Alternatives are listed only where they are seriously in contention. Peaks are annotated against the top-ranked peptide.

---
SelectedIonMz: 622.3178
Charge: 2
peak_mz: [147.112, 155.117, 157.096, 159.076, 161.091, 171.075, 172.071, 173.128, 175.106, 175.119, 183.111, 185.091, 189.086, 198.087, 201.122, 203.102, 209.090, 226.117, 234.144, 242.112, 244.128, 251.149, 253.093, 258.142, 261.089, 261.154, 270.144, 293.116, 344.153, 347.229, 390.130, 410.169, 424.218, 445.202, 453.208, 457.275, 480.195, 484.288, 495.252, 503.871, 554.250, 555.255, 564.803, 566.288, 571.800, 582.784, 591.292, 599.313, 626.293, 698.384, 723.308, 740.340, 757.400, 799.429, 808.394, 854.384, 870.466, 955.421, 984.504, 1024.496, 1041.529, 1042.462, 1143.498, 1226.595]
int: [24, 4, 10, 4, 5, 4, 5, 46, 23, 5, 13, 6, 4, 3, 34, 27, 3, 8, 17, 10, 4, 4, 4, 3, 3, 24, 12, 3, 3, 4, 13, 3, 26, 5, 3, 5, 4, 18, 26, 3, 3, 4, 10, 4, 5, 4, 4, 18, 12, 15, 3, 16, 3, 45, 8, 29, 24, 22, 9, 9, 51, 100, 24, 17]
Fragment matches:
m/z 147.112: y1
m/z 175.106: a2
m/z 185.091: b2-H2O
m/z 203.102: b2
m/z 234.144: y2
m/z 242.112: b3-H2O
m/z 347.229: y3
m/z 445.202: b5
m/z 453.208: int(TVDH)
m/z 484.288: y4
m/z 571.800: y11++
m/z 599.313: y5
m/z 698.384: y6
m/z 799.429: y7
m/z 870.466: y8
m/z 984.504: y9
m/z 1024.496: y10-NH3
m/z 1041.529: y10
Best candidate: TTGNATVDHLSK
How sure: 99%
Precursor error: +0.5 ppm
Matched intensity: 36%
Protein match: E3 ubiquitin-protein ligase RING1 (RING1, Q06587)
Residues: 286-297
Protein's organism: Homo sapiens
Order not shown by the fragments: none

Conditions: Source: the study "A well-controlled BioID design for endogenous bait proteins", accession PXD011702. In terms of species, the sample is from Homo sapiens. Sample conditions: strain: HCT116; material: cells; treatment: doxorubicin and biotin; dose: doxorubicin 1 µM; biotin 50 µM; time: 24 h; medium: McCoy's 5A with dialyzed FBS; extract: streptavidin enrichment of biotinylated proteins. Protease: trypsin. Measured on Q Exactive. Charge deconvolution was applied to those fragments whose charge was readable.